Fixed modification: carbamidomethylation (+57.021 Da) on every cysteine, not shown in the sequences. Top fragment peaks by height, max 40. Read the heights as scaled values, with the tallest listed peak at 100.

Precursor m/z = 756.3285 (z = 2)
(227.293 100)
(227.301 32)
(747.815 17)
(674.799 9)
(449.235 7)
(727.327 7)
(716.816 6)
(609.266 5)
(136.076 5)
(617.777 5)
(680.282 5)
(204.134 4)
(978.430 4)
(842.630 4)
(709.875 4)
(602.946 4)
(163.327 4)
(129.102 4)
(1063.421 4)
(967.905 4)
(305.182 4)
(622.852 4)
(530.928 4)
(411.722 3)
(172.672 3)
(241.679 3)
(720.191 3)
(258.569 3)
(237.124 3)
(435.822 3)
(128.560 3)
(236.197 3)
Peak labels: 204.134 -> y2 +GK, 305.182 -> y3 +T, 449.235 -> y5 +GS, 727.327 -> y7 +YD, 978.430 -> y9 +NH, 617.777 -> y11++ +QQ, 674.799 -> y12++ +N, 1063.421 -> b8, 129.102 -> y1-H2O, 609.266 -> y11-NH3++, 747.815 -> p-NH3++, 136.076 -> immonium Y
Match: YNQQNHYDGSTGK
Chance of being right: 0.99
Modified residues: none; Calculated mass: 1510.6437 Da; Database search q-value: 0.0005; Protein: Adiponectin (ADIPOQ, Q15848); Organism: Homo sapiens; Peptide ends: one end was not made by the enzyme; Order not fixed by the main ion series: N5-H6, Y7-D8, G9-S10, G12-K13

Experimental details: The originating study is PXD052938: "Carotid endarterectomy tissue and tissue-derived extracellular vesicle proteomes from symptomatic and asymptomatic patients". The sample was sourced from Homo sapiens. Protease used: trypsin. Instrument: Orbitrap Exploris 480; fragmentation: HCD.